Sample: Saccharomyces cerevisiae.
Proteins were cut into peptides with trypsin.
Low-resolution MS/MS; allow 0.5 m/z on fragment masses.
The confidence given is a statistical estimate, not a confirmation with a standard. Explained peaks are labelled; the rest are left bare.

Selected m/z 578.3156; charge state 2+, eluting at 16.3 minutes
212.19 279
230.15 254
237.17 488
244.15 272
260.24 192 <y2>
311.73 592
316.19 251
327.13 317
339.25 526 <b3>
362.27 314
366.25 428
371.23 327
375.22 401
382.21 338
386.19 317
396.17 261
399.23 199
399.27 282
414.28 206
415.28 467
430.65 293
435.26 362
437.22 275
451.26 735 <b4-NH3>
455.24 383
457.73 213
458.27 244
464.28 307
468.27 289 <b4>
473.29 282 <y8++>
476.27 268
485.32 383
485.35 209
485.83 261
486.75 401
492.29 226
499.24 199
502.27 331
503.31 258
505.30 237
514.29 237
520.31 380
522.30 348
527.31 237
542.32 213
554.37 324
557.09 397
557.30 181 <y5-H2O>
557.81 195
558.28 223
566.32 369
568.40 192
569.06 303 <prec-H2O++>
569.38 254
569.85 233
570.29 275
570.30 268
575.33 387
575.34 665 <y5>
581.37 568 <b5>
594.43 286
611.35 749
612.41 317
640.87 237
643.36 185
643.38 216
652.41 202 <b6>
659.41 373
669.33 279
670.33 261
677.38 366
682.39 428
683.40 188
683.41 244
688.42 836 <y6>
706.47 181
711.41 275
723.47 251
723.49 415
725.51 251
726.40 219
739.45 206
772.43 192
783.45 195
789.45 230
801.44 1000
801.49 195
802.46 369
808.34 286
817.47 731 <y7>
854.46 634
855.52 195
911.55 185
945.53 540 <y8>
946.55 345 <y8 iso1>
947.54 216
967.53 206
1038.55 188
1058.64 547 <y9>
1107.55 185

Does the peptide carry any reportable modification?
No, there is none to report.

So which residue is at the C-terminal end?
K (lysine).

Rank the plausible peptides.
PLQEIADELK
Estimated confidence: secure

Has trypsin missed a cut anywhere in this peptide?
No, none.